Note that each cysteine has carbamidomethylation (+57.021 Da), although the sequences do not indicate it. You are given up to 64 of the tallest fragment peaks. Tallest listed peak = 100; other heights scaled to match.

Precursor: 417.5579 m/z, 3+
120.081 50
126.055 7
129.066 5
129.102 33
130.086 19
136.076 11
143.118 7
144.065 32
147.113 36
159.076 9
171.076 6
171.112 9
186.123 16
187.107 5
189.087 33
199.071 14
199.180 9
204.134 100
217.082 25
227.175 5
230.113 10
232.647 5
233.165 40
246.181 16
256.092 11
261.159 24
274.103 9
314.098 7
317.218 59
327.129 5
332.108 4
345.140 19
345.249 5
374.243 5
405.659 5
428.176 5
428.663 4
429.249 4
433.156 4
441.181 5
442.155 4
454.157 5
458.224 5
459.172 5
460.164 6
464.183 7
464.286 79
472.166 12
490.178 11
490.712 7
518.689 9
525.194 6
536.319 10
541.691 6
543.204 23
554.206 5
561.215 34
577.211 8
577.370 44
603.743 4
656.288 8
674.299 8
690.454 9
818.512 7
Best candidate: DTDTGALLFIGK
Confidence: near certain, 99%
Alternatives: none
Modified residues: none | Elemental formula: C56H91N13O19 | Monoisotopic mass: 1249.6554 Da | Precursor error: -2.8 ppm | Share of listed intensity explained: 81% | Protein's organism: Homo sapiens
Interpreted peaks: imm(F) 120.081, int. GA 129.066, y1-H2O 129.102, y1-NH3 130.086, int. IG-CO 143.118, y1 147.113, int. TG 159.076, int. IG 171.112, y2-H2O 186.123, y2-NH3 187.107, a2 189.087, b2-H2O 199.071, int. LL-CO 199.180, y2 204.134, b2 217.082, int. LL 227.175, int. TGA 230.113, y4++ 232.647, int. LF-CO 233.165, int. DTG-H2O 256.092, int. LF 261.159, int. DTG 274.103, b3-H2O 314.098, y3 317.218, b3 332.108, int. DTGA 345.140, int. LLF 374.243, b4 433.156, y4 464.286, b5-H2O 472.166, b5 490.178, b6-H2O 543.204, b6 561.215, y5 577.370, b7-H2O 656.288, b7 674.299, y6 690.454, y8 818.512

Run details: The sample originates from Homo sapiens. Proteolysis was carried out with trypsin. Precursors were fragmented using HCD.